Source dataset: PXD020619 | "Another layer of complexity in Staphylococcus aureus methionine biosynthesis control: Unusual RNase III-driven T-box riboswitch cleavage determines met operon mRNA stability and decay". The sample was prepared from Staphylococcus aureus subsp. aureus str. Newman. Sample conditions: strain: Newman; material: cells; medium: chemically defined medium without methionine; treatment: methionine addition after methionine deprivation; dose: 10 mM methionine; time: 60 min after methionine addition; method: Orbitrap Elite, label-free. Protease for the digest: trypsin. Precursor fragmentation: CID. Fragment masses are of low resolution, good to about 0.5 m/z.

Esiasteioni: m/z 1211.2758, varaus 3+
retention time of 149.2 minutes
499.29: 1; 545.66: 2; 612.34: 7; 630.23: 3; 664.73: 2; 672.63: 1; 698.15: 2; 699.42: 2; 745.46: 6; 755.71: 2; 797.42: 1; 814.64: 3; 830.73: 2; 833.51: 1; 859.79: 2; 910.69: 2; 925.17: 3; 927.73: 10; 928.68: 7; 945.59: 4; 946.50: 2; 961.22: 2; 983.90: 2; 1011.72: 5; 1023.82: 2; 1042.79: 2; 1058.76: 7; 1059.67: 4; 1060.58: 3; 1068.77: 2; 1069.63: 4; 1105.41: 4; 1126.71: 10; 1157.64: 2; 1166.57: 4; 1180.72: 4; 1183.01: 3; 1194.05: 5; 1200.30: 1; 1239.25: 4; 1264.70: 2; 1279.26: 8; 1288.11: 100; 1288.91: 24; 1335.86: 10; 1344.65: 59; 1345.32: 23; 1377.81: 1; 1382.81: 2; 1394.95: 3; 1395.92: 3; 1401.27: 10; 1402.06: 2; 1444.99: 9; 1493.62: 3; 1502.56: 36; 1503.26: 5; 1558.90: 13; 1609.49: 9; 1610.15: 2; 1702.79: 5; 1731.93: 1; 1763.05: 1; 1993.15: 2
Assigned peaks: y23++ 1288.11, y24++ 1344.65, b9-H2O 927.73, b9-H2O isotope 928.68, b6-H2O 612.34, b10 1058.76, b7 745.46, b10 isotope 1059.67, b9 945.59, y22++ 1239.25, y9 1166.57, y21++ 1183.01, y12 isotope 1395.92, b6 630.23, y12 1394.95, y16++ 925.17, y4 545.66, y12++ 698.15, y13++ 755.71, b9 isotope 946.50
Peptide call: [+57.0215]-ATDATIDSLLPLLDDGDILIDGGNTNYQDTIRR (confidence 0.35)
Precursor neutral mass: 3630.806 Da